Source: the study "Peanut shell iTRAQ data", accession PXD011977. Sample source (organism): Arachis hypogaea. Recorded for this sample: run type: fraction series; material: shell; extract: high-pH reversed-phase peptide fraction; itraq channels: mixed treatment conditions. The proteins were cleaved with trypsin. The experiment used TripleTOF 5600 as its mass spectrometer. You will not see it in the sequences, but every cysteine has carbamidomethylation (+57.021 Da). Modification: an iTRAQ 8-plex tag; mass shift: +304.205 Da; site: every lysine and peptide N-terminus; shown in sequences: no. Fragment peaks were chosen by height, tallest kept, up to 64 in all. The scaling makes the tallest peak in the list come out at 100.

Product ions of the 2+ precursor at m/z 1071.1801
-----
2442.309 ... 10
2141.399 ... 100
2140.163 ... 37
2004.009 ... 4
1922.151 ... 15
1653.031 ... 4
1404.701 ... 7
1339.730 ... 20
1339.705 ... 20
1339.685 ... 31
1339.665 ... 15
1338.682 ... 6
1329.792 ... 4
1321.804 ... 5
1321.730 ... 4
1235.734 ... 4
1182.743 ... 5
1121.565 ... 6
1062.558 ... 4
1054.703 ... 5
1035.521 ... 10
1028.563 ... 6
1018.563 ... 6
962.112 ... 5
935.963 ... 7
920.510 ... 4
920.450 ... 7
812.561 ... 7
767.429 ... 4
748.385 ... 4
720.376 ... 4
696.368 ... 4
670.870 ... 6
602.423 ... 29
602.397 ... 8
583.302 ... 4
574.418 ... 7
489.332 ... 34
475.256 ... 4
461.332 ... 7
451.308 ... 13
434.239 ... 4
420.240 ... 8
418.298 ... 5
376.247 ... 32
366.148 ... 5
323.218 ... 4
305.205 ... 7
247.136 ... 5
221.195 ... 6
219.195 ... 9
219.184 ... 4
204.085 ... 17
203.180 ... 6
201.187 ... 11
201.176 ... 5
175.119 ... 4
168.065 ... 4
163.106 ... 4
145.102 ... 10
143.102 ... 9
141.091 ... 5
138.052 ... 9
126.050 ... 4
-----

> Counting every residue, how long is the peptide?
Peptide length = 11 residues.

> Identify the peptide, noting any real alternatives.
1. AILPLFQGNKK | near certain, 99%

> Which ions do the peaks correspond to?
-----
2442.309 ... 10 ?
2141.399 ... 100 ?
2140.163 ... 37 ?
2004.009 ... 4 ?
1922.151 ... 15 ?
1653.031 ... 4 y9
1404.701 ... 7 ?
1339.730 ... 20 ?
1339.705 ... 20 ?
1339.685 ... 31 ?
1339.665 ... 15 ?
1338.682 ... 6 ?
1329.792 ... 4 y6
1321.804 ... 5 ?
1321.730 ... 4 ?
1235.734 ... 4 ?
1182.743 ... 5 y5
1121.565 ... 6 ?
1062.558 ... 4 ?
1054.703 ... 5 y4
1035.521 ... 10 ?
1028.563 ... 6 ?
1018.563 ... 6 ?
962.112 ... 5 ?
935.963 ... 7 ?
920.510 ... 4 ?
920.450 ... 7 ?
812.561 ... 7 b5
767.429 ... 4 ?
748.385 ... 4 ?
720.376 ... 4 ?
696.368 ... 4 ?
670.870 ... 6 ?
602.423 ... 29 b3
602.397 ... 8 ?
583.302 ... 4 ?
574.418 ... 7 a3
489.332 ... 34 b2
475.256 ... 4 ?
461.332 ... 7 a2
451.308 ... 13 ?
434.239 ... 4 ?
420.240 ... 8 ?
418.298 ... 5 ?
376.247 ... 32 b1
366.148 ... 5 ?
323.218 ... 4 ?
305.205 ... 7 ?
247.136 ... 5 ?
221.195 ... 6 ?
219.195 ... 9 ?
219.184 ... 4 ?
204.085 ... 17 ?
203.180 ... 6 ?
201.187 ... 11 ?
201.176 ... 5 ?
175.119 ... 4 ?
168.065 ... 4 ?
163.106 ... 4 ?
145.102 ... 10 ?
143.102 ... 9 ?
141.091 ... 5 ?
138.052 ... 9 ?
126.050 ... 4 ?
-----

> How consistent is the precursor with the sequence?
-2.0 ppm, based on a calculated m/z of 1071.1823.

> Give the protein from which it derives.
isoleucine--tRNA ligase (Ahy_A05g024756, A0A445D7A9), residues 1109 to 1119; number of other genes with the same peptide: 1.

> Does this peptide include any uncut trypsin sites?
Total missed: 1 (after K10).